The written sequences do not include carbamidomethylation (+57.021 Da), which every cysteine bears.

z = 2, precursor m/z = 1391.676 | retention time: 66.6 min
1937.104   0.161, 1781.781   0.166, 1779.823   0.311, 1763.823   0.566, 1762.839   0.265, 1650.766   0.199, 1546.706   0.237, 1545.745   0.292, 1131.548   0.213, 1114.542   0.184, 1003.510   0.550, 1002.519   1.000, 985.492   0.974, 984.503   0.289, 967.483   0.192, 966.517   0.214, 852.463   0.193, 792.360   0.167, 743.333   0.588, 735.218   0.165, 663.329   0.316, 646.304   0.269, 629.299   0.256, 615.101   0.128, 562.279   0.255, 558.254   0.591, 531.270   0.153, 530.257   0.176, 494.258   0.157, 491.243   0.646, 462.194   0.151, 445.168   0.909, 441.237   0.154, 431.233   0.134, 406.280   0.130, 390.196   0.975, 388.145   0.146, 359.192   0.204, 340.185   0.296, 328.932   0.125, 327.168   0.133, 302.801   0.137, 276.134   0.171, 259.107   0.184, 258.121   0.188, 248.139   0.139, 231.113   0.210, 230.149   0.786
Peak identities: 390.20 [y3 +KEN], 491.24 [y4 +T], 562.28 [y5 +A], 663.33 [y6 +T], 792.36 [y7 +E], 1131.55 [y10 +EPL], 1545.75 [y14], 276.13 [b2 +QF], 462.19 [b4 +EG], 1002.52 [b9], 1650.77 [b15], 1779.82 [b16 +E], 646.30 [y6-NH3], 1114.54 [y10-NH3], 258.12 [b2-H2O], 259.11 [b2-NH3], 388.15 [b3-NH3], 445.17 [b4-NH3], 558.25 [b5-NH3], 629.30 [b6-NH3], 743.33 [b7-H2O], 984.50 [b9-H2O], 985.49 [b9-NH3], 1762.84 [b16-NH3], 248.14 [a2], 230.15 [int(TK)], 340.19 [int(EPL)], 359.19 [int(TKE)]
Candidate sequences:
1. QFEGLADKLSFGLEDEPLETATKEN as its M+1 isotope - highly likely, 90%
Molecular formula: C122H189N29O45; Share of listed intensity explained: 73%; Bond coverage: 11 of 24; Protein: Erlin-2 (ERLIN2, O94905); Species: Homo sapiens; Observed mass: 2781.337 Da (M+1 peak); Stretches of unproven order: Q1-F2, E3-G4, L5-L9, S10-F11, G12-D15, P17-L18, K23-N25

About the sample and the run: Organism: Homo sapiens. The sample: strain: HEK293; material: NOX4 co-immunoprecipitate from cell lysate; treatment: bait: anti-NOX4 antibody; mixed: NOX4 overexpressing versus control HEK293 cells; fraction: gel slice 05. How were the ions fragmented? By HCD.